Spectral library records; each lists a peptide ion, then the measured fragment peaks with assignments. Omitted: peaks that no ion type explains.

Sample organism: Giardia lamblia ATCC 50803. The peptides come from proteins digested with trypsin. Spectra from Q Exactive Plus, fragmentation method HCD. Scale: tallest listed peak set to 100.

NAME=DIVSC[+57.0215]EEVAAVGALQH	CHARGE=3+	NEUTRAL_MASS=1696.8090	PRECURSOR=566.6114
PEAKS
pic 932.40 / 5 [b8+]
pic 833.33 / 11 [b7+]
pic 766.42 / 15 [y8+]
pic 704.29 / 7 [b6+]
pic 695.39 / 13 [y7+]
pic 624.35 / 20 [y6+]
pic 525.28 / 50 [y5+]
pic 506.15 / 8 [internal SC[+57.0215]EE]
pic 468.26 / 9 [y4+]
pic 419.12 / 8 [internal C[+57.0215]EE]
pic 397.22 / 11 [y3+]
pic 358.16 / 6 [internal EEV]
pic 328.19 / 9 [b3+]
pic 300.15 / 5 [internal EVA]
pic 284.13 / 7 [y2+]
pic 282.14 / 6 [internal EVA-H2O]
pic 267.11 / 10 [y2-NH3+]
pic 266.12 / 6 [y2-H2O+]
pic 242.15 / 15 [internal VAA]
pic 229.12 / 31 [b2+]
pic 228.13 / 9 [internal AVG]
pic 201.12 / 100 [a2+]
pic 156.08 / 31 [y1+]
pic 133.04 / 6 [immonium C(cam)]
END
Estimated probability: 99%